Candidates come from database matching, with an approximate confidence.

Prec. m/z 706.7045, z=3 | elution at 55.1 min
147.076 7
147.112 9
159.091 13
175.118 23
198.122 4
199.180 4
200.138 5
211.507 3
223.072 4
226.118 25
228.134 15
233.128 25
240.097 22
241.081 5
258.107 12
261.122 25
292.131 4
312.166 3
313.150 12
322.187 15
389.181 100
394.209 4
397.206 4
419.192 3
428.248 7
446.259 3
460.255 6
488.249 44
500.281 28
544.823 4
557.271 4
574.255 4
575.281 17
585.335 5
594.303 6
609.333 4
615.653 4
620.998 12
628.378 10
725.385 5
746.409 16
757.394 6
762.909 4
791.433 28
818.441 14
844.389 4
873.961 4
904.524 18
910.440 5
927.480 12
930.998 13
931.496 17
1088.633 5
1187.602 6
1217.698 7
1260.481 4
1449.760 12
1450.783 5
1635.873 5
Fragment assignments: y4 = 500.281, y6 = 791.433, y1 = 175.118, b2-H2O = 240.097, y7 = 904.524, y16++ M+1 = 931.496, y14++ = 818.441, y16++ = 930.998, y16+++ = 620.998, b2 = 258.107, internal PQS = 313.150, y12 = 1449.760, y5 = 628.378, y10 = 1217.698, y12++ = 725.385, y14 = 1635.873, y9 = 1088.633, b2-NH3 = 241.081, y9++ = 544.823, y15-NH3++ = 873.961, internal SVTM = 419.192
Peptide: EQPQSVTMEALLYKPIDR, very strong
Modifications: none; Formula: C93H152N24O30S; Error: +4.2 ppm; Explained intensity: 37%

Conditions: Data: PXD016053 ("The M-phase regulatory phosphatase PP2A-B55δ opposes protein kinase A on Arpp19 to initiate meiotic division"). This sample is of Xenopus laevis origin. Peptides were generated by digestion with trypsin. Instrument of acquisition: Q Exactive Plus.